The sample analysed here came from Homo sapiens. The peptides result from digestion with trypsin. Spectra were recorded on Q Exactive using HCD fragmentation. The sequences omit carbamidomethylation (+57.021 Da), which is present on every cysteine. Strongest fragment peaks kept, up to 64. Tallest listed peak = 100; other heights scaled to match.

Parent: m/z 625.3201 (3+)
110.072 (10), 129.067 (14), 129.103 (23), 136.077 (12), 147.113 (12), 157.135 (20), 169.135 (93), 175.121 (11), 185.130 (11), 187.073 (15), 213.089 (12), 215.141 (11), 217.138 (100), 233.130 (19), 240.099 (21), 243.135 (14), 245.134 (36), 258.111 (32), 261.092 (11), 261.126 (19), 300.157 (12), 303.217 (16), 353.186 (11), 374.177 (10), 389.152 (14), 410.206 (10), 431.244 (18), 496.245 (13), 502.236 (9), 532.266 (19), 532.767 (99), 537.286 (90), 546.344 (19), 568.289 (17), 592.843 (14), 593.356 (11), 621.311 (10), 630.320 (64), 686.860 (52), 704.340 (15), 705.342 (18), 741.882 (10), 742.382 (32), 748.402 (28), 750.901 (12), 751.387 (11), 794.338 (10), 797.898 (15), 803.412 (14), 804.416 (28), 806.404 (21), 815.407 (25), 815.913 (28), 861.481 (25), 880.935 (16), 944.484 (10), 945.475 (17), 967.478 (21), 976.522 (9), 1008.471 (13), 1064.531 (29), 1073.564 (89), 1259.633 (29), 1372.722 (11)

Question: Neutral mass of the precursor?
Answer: With 1.00728 as the proton mass, (m/z − 1.00728) × 3 = 1872.938 Da.

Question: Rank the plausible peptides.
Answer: LMEQLGEPDLSDKDRK - 0.99

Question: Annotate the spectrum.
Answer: 147.113 (y1); 303.217 (y2); 546.344 (y4); 748.402 (y6); 861.481 (y7); 431.244 (y7^2); 976.522 (y8); 1073.564 (y9); 537.286 (y9^2); 1259.633 (y11); 630.320 (y11^2); 1372.722 (y12); 686.860 (y12^2); 750.901 (y13^2); 815.407 (y14^2); 880.935 (y15^2); 245.134 (b2); 374.177 (b3); 502.236 (b4); 129.103 (y1-H2O); 621.311 (y11-H2O^2); 741.882 (y13-H2O^2); 742.382 (y13-NH3^2); 806.404 (y14-H2O^2); 217.138 (a2); 187.073 (GE internal); 213.089 (PD internal); 240.099 (EQ-H2O internal); 258.111 (EQ internal); 261.092 (ME internal); 300.157 (LGE internal); 389.152 (MEQ internal); 815.913 (y14^2 13C)

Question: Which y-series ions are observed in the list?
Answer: y1, y2, y4, y6, y7, y8, y9, y11, y12, y13, y14 and y15.

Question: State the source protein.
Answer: Acetyl-CoA carboxylase 2 (ACACB, O00763), residues 2258 to 2273.